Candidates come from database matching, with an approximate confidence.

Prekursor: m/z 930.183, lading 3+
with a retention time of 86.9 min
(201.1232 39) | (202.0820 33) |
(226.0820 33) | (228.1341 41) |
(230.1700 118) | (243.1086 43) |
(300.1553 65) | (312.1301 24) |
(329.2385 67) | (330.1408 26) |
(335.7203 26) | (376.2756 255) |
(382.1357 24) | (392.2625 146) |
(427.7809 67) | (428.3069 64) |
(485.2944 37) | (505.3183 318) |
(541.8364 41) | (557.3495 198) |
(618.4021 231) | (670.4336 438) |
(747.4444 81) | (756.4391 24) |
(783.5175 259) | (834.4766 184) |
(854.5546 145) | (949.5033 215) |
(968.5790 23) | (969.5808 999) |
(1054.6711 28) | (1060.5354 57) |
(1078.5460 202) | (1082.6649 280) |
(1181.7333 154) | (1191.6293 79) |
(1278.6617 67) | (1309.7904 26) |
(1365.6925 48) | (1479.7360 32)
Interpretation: (tmt)-VVELLADIVQNSSLEDSQ(deam)IEK(tmt)
Confidence: confident
Also possible: none
Mods: a TMT 6/10/11-plex tag on the N-terminus, deamidation on Q18 and a TMT 6/10/11-plex tag on K21; Theoretical neutral mass: 2787.5159 Da; Cleavages seen: 20 of 20; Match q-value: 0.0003; Source protein: Cytochrome b-c1 complex subunit 1, mitochondrial (Uqcrc1, Q9CZ13); Residues: 143-163; Taxon: Mus musculus
Peak annotations: 376.2756 y1; 505.3183 y2; 618.4021 y3; 747.4444 y4; 834.4766 y5; 949.5033 y6; 1078.5460 y7; 1191.6293 y8; 1278.6617 y9; 1365.6925 y10; 1479.7360 y11; 329.2385 b1; 428.3069 b2; 557.3495 b3; 670.4336 b4; 783.5175 b5; 854.5546 b6; 969.5808 b7; 1082.6649 b8; 1181.7333 b9; 1309.7904 b10; 1060.5354 y7-H2O; 1054.6711 a8; 201.1232 int SL; 202.0820 int NS; 228.1341 int VQ; 243.1086 int QN; 300.1553 int LAD; 312.1301 int QNS-H2O; 330.1408 int QNS; 230.1700 tag ion

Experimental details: Species sampled: Mus musculus. Tissue proteins extracted, trypsin digested, TMT 10-plex labeled and pooled; acetyl-lysine immunoaffinity enrichment, then TiO2 phosphopeptide enrichment of flow-through; 2D nanoLC-MS/MS on Dionex UltiMate 3000 with Orbitrap Fusion Lumos, MS2 quantification. Experimental condition: strain: C57BL/6J; material: quadriceps muscle; extract: TiO2 phosphopeptide enrichment (acetyl-lysine flow-through); sex: male; mixed groups: young, aged, aged + Corylin, pooled reference. The peptides result from digestion with trypsin. MS/MS acquired on Orbitrap Fusion Lumos.